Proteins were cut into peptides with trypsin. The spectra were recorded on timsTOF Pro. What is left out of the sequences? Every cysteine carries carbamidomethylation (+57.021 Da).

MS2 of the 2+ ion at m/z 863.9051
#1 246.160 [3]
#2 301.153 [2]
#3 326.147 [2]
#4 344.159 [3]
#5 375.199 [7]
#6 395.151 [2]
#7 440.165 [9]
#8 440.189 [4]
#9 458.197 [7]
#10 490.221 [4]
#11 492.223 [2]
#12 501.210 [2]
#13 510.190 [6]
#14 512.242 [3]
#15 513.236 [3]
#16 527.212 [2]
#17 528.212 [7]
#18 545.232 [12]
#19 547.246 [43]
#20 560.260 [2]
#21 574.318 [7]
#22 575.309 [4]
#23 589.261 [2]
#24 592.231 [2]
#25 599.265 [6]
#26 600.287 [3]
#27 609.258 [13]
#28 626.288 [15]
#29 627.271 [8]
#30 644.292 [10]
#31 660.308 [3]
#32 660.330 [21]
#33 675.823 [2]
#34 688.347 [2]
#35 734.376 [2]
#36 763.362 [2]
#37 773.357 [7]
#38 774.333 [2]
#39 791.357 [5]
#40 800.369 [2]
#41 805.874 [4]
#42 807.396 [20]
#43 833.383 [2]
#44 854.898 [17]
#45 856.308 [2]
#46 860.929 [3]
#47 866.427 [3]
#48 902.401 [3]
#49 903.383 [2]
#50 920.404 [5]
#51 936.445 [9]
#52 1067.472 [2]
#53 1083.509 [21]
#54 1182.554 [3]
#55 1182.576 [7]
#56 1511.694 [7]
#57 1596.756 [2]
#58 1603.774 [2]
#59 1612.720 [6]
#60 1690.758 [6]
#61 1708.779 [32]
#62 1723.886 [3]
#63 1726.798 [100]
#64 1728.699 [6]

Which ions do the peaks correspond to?
* 246.16 = y(2)
* 375.20 = y(3)
* 490.22 = y(4)
* 547.25 = y(5)
* 660.33 = y(6)
* 807.40 = y(7)
* 936.45 = y(8)
* 1083.51 = y(9)
* 1182.58 = y(10)
* 1511.69 = y(13)
* 344.16 = b(4)
* 458.20 = b(5)
* 545.23 = b(6)
* 644.29 = b(7)
* 791.36 = b(8)
* 920.40 = b(9)
* 1067.47 = b(10)
* 326.15 = b(4)-H2O
* 440.19 = b(5)-H2O
* 527.21 = b(6)-H2O
* 528.21 = b(6)-NH3
* 626.29 = b(7)-H2O
* 627.27 = b(7)-NH3
* 773.36 = b(8)-H2O
* 774.33 = b(8)-NH3
* 902.40 = b(9)-H2O
* 903.38 = b(9)-NH3
* 854.90 = p-H2O 2+
* 1726.80 = p
* 301.15 = NSV internal

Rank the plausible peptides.
GGTQNSVFEFIGDEAR (near certain, 99%)

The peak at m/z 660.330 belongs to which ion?
That's y(6) at m/z 660.330, in other words the last 6 residues (IGDEAR), charge 1+.

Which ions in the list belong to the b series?
b4, b5, b6, b7, b8, b9 and b10.

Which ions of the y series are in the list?
y2, y3, y4, y5, y6, y7, y8, y9, y10 and y13.